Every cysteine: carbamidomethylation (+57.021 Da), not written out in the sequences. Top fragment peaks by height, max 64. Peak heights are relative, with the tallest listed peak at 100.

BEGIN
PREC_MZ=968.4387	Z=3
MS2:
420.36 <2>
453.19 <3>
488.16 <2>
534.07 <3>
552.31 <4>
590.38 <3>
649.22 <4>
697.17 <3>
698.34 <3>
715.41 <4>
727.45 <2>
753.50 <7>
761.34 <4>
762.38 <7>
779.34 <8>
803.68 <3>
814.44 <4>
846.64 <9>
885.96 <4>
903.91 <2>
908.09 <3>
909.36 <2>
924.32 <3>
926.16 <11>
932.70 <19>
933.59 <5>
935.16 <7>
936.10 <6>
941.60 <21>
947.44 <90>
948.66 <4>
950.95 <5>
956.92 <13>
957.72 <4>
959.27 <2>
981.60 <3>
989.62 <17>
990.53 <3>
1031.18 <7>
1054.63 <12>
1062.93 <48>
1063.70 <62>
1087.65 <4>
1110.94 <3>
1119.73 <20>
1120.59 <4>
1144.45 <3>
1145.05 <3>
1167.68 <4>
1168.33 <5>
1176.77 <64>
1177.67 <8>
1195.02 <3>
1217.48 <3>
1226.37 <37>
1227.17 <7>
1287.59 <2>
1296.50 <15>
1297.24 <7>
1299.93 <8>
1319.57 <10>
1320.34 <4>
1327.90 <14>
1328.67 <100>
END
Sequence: TM[Oxidation]GM[Oxidation]VNIFNGDADLSGM[Oxidation]TWSHGLSVSK
P(correct): 0.99
Not ruled out: n/a
PTMs: oxidation on M2, oxidation on M4 and oxidation on M17; Chemical formula: C122H191N33O43S3; Calculated mass: 2902.2936 Da; Precursor error: +0.2 ppm; Intensity explained: 39%; Bonds covered: 14 of 26; Organism: Homo sapiens; Order not shown by the fragments: T1-M2, G3-M4, A12-D13, L14-W19, G22-L23, S24-K27
Ions assigned: y4 (420.36); b4 (453.19); b5 (552.31); y6 (590.38); b6-NH3 (649.22); y7 (727.45); y14(2+) (753.50); b7-H2O (761.34); b7-NH3 (762.38); b7 (779.34); y8 (814.44); y16(2+) (846.64); y17(2+) (903.91); b8-NH3 (909.36); y18(2+) (932.70); y19(2+) (989.62); y20(2+) (1062.93); y21(2+) (1119.73); y22(2+) (1176.77); y23(2+) (1226.37); y12-H2O (1287.59); y25-NH3(2+) or y25-H2O(2+) (1319.57); y25(2+) (1327.90)

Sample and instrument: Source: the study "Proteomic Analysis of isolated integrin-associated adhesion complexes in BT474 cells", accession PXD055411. The biological source of the sample is Homo sapiens. The instrument used was LTQ FT. Fragment masses are of low resolution, good to about 0.5 m/z.